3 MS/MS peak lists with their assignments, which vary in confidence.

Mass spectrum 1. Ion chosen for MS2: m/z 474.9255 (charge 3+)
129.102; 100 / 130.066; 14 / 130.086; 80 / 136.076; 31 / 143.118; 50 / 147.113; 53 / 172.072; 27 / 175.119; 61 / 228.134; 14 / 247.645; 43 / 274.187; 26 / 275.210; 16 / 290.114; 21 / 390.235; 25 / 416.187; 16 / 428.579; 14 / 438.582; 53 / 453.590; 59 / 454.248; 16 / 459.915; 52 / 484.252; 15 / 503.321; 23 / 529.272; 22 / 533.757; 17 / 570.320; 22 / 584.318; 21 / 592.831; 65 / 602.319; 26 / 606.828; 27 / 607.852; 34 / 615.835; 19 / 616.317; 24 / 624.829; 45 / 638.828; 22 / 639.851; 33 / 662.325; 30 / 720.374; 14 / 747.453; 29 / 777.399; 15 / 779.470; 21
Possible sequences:
1) (cam)-SDRLM(ox)SFRPIK 0.80
Annotated peaks:
y1-H2O+ 129.102
y1-NH3+ 130.086
y1+ 147.113
b3+ 416.187
precursor-CH4SO+++ 453.590
b4+ 529.272
b8++ 533.757
y10-CH4SO++ 607.852
b10++ 638.828
y10++ 639.851
y6+ 747.453

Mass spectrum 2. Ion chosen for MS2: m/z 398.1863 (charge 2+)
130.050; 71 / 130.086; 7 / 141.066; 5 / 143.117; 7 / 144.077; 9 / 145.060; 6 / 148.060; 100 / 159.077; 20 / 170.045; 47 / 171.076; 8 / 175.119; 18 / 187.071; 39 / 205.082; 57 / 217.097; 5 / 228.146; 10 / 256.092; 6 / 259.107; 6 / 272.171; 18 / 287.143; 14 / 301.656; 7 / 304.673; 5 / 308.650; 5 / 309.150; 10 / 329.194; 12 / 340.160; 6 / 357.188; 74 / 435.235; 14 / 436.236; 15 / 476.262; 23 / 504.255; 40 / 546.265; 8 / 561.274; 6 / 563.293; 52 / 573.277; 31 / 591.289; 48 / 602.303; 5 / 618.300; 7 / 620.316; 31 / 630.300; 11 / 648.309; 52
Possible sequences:
1) RAEFSGE 0.98
Annotated peaks:
y1-H2O+ 130.050
internal SG 145.060
y1+ 148.060
y2-H2O+ 187.071
y2+ 205.082
b2+ 228.146
b5-H2O++ 287.143
a3+ 329.194
b3-NH3+ 340.160
b3+ 357.188
a4+ 476.262
b4+ 504.255
a5+ 563.293
b5-H2O+ 573.277
b5+ 591.289
a6+ 620.316
b6-H2O+ 630.300
b6+ 648.309

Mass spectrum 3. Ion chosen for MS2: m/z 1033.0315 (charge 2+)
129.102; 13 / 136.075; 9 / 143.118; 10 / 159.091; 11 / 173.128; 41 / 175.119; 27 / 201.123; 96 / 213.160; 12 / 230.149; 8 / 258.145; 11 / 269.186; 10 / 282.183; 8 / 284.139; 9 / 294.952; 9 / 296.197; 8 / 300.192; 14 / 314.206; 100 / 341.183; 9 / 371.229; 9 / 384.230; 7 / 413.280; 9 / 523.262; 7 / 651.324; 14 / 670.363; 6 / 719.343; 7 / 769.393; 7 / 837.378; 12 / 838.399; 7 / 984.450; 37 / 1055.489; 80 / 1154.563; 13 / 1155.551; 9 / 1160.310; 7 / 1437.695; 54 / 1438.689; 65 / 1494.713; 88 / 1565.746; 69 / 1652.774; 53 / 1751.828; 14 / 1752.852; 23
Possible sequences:
1) SIIVSAGPWVAFE(cam)QSNFR 0.90
Annotated peaks:
imm. W 159.091
a2+ 173.128
y1+ 175.119
b2+ 201.123
internal IV 213.160
internal VSA 258.145
internal IVS-H2O 282.183
internal PW 284.139
b3-H2O+ 296.197
internal IVS 300.192
b3+ 314.206
internal IVSA 371.229
b4+ 413.280
y4+ 523.262
y5+ 651.324
y11++ 719.343
y6+ 837.378
y7+ 984.450
y8+ 1055.489
y9+ 1154.563
y11+ 1437.695
y11+ 13C 1438.689
y12+ 1494.713
y13+ 1565.746
y14+ 1652.774
y15+ 1751.828

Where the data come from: The specimen is from Homo sapiens. Lens regions homogenized and split into water-soluble, urea-soluble and urea-insoluble fractions; reduced, alkylated, trypsin-digested, STAGE-tip cleaned; nanoLC C18 90-min gradient, Q Exactive Plus, data-dependent HCD MS/MS. The peptides come from proteins digested with trypsin. The spectra were recorded with HCD fragmentation.